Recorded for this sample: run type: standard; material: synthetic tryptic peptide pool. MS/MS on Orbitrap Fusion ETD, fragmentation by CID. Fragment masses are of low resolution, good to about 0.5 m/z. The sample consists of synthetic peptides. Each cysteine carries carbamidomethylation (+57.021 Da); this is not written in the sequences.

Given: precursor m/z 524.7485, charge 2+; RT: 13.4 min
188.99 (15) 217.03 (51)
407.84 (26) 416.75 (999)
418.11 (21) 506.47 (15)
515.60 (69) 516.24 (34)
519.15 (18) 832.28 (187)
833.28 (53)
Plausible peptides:
1) SEPSETGVSR, highly likely, 90%
Mass error: -0.8 ppm
Matched intensity: 97%
Bonds covered: 3 of 9
Measured neutral mass: 1047.482 Da
Interpreted peaks: 418.11: y4+, 519.15: y5+, 832.28: y8+, 416.75: y8++, 217.03: b2+, 407.84: y8-H2O++, 188.99: a2+, 515.60: p-H2O++, 833.28: y8+ isotope